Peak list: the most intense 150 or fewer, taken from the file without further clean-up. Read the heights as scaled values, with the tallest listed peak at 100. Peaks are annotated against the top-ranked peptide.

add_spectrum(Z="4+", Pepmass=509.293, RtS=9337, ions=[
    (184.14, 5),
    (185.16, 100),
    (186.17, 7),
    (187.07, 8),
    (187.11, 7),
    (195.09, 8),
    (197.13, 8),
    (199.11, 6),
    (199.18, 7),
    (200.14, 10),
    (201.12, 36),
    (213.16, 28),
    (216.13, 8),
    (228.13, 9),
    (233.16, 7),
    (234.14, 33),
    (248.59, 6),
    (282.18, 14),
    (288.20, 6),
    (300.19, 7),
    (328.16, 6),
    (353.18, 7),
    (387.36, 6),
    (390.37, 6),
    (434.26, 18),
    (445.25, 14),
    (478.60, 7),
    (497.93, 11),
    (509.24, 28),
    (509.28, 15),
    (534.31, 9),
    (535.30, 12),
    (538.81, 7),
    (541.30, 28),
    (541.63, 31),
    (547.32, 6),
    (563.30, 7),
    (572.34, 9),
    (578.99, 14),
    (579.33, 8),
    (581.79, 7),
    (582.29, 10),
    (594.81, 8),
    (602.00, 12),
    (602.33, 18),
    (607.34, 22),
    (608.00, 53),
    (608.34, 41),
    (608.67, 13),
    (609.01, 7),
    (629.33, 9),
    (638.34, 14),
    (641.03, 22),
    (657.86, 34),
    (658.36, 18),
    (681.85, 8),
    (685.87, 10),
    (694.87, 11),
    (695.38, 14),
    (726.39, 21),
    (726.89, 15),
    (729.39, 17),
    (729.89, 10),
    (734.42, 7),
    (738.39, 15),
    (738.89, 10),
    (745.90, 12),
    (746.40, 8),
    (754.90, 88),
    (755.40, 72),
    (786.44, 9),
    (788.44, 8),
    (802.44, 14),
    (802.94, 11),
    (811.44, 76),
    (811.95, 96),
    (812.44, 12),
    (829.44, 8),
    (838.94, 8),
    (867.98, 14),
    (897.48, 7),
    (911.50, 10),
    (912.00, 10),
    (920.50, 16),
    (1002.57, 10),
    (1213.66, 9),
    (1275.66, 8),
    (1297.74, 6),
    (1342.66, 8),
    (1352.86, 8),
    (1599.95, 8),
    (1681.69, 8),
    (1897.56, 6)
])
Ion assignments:
y2 +SK 234.14
y4 +SL 434.26
y5 +E 563.30
y8 +PLF 920.50
y9++ +R 538.81
y10 +H 1213.66
y10++ 607.34
y11++ +T 657.86
y12++ +H 726.39
y13++ +G 754.90
y14++ +I 811.44
y14+++ 541.30
y15++ +I 867.98
y15+++ 578.99
y16++ +S 911.50
y16+++ 608.00
y17+++ +V 641.03
b2 +IV 213.16
b3 +S 300.19
b14+++ 534.31
y2-H2O 216.13
y13-H2O++ 745.90
y14-H2O++ 802.44
b3-H2O 282.18
a2 185.16
internal VS 187.11
internal GH 195.09
internal SI 201.12
a2 isotope 186.17
y14+++ isotope 541.63
y15+++ isotope 579.33
y16+++ isotope 608.34
y16+++ 2nd isotope 608.67
y16+++ 3rd isotope 609.01
y11++ isotope 658.36
y12++ isotope 726.89
y13-H2O++ isotope 746.40
y13++ isotope 755.40
y14-H2O++ isotope 802.94
y14++ isotope 811.95
y14++ 2nd isotope 812.44
y16++ isotope 912.00
ID: IVSIIGHTHRPLFESLSK
Estimated probability: 0.99
Alternative assignments: none close
PTMs: none
Chemical formula: C93H152N26O25
Calculated monoisotopic mass: 2033.1422 Da
Intensity explained: 69%
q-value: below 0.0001
Species: Chlorobaculum tepidum
Order not shown by the fragments: P11-F13, S15-L16, S17-K18

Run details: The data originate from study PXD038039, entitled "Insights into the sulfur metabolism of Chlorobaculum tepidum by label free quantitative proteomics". Source organism: Chlorobaculum tepidum TLS. Conditions of this sample: material: whole cell lysate; time: 20 hours post incubation. The digest was prepared with trypsin. Fragmentation type: HCD.